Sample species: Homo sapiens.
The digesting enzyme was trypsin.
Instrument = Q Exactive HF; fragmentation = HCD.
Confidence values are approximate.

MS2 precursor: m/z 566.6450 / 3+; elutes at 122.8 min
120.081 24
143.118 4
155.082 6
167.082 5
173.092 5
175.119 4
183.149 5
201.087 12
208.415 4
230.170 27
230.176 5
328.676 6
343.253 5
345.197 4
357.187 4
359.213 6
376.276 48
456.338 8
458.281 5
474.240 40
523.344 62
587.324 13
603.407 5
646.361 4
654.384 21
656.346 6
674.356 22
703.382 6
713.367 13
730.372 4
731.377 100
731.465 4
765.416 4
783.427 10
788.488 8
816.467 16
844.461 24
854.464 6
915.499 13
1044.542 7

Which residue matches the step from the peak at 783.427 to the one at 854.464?
The observed gap, 71.037, agrees with the residue mass of alanine (A), 71.037.

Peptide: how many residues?
11 residues long.

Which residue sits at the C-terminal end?
Lysine, i.e. K.

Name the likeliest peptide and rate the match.
(+229.16)-EDLSGIAEMFK(+229.16)
P(correct): 0.99

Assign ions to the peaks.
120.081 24 imm. F
143.118 4 ?
155.082 6 ?
167.082 5 ?
173.092 5 int(AE-CO)
175.119 4 ?
183.149 5 ?
201.087 12 int(AE)
208.415 4 ?
230.170 27 tag ion
230.176 5 ?
328.676 6 ?
343.253 5 ?
345.197 4 ?
357.187 4 ?
359.213 6 b1
376.276 48 y1
456.338 8 ?
458.281 5 ?
474.240 40 b2
523.344 62 y2
587.324 13 b3
603.407 5 ?
646.361 4 a4
654.384 21 y3
656.346 6 b4-H2O
674.356 22 b4
703.382 6 a5
713.367 13 b5-H2O
730.372 4 ?
731.377 100 b5
731.465 4 ?
765.416 4 y4-H2O
783.427 10 y4
788.488 8 ?
816.467 16 a6
844.461 24 b6
854.464 6 y5
915.499 13 b7
1044.542 7 b8

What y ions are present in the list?
y1, y2, y3, y4 and y5.

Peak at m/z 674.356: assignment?
m/z 674.356 represents b4, namely the first 4 residues (EDLS), charge 1+.

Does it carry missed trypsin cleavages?
Missed sites: 0.

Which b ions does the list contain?
b1, b2, b3, b4, b5, b6, b7 and b8.